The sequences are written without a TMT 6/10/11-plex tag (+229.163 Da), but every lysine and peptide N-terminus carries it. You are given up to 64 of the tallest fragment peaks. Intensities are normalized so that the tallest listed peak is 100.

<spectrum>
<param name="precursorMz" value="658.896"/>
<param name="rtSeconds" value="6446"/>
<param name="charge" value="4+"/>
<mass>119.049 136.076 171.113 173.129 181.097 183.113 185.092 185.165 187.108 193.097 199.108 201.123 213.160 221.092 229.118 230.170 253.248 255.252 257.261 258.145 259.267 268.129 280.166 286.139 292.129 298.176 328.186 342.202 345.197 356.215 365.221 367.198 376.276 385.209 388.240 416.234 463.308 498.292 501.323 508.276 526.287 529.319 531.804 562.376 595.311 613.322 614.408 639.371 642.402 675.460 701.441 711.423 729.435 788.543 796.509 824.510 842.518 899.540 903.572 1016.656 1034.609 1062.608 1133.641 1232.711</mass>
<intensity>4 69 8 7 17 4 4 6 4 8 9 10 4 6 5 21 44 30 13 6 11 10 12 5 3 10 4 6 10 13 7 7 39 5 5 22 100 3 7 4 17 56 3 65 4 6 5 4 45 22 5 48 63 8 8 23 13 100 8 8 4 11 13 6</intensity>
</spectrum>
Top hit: DALLSLGYAVSPTVLDLLVSK (confidence 99%)
Mods: only the fixed ones
Elemental formula: C116[13C]8H208N24[15N]2O35
Calculated mass: 2631.5505 Da
Share of listed intensity explained: 86%
Measured neutral mass: 2631.555 Da
Marked peaks: 376.276 (y1); 463.308 (y2); 562.376 (y3); 675.460 (y4); 788.543 (y5); 903.572 (y6); 1016.656 (y7); 345.197 (b1); 416.234 (b2); 529.319 (b3); 642.402 (b4); 729.435 (b5); 842.518 (b6); 899.540 (b7); 1062.608 (b8); 1133.641 (b9); 1232.711 (b10); 711.423 (b5-H2O); 824.510 (b6-H2O); 388.240 (a2); 501.323 (a3); 614.408 (a4); 701.441 (a5); 1034.609 (a8); 171.113 (int. LG); 173.129 (int. LS-CO); 181.097 (int. PT-H2O); 183.113 (int. LS-H2O); 185.092 (int. SP); 185.165 (int. VL-CO); 187.108 (int. VS); 193.097 (int. GY-CO); 199.108 (int. PT); 201.123 (int. LS); 213.160 (int. VL); 221.092 (int. GY); 229.118 (int. LD); 258.145 (int. SLG); 268.129 (int. SPT-H2O); 280.166 (int. PTV-H2O); 286.139 (int. SPT); 292.129 (int. GYA); 298.176 (int. PTV); 328.186 (int. VLD); 342.202 (int. LDL); 385.209 (int. VSPT); 526.287 (int. PTVLD); 639.371 (int. PTVLDL); 136.076 (immonium Y); 230.170 (intact tag)

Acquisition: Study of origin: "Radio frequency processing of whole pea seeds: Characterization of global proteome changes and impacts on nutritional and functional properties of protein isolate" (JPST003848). The sample was taken from Lathyrus oleraceus subsp. oleraceus. Proteolytic enzyme: trypsin. For these measurements the instrument was Q Exactive.